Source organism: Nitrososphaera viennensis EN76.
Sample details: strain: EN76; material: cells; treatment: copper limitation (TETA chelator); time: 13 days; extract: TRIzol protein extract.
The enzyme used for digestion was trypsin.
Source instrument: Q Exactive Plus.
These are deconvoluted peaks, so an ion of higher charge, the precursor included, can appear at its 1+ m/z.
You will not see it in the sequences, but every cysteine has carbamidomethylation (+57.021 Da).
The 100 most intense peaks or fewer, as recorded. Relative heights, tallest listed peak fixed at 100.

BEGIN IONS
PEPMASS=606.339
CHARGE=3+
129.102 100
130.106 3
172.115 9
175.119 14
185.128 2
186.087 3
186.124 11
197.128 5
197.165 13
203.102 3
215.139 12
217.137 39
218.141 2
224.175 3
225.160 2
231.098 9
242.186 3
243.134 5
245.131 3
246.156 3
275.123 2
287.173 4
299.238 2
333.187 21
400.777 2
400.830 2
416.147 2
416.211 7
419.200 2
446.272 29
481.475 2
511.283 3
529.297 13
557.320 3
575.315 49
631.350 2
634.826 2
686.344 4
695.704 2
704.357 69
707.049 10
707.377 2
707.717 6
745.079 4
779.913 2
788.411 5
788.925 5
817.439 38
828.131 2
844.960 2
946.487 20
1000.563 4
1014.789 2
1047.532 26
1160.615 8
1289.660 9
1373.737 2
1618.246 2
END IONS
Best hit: KITGKELTELEELSAR - 99%
Formula: C78H137N21O28
Theoretical neutral mass: 1815.9942 Da
Measured neutral mass: 1815.995 Da
Ions assigned: 175.119 = y(1) | 186.124 = int. GK | 197.128 = int. IT-H2O | 203.102 = int. TE-CO | 215.139 = int. IT | 224.175 = b(2)-H2O | 225.160 = b(2)-NH3 | 231.098 = int. TE | 242.186 = b(2) | 243.134 = int. EL | 246.156 = y(2) | 287.173 = int. TGK | 333.187 = y(3) | 416.211 = int. TGKE | 446.272 = y(4) | 575.315 = y(5) | 686.344 = y(6)-H2O | 704.357 = y(6) | 788.411 = y(14)(2+) | 817.439 = y(7) | 844.960 = y(15)(2+) | 946.487 = y(8) | 1000.563 = b(9) | 1047.532 = y(9) | 1160.615 = y(10) | 1289.660 = y(11)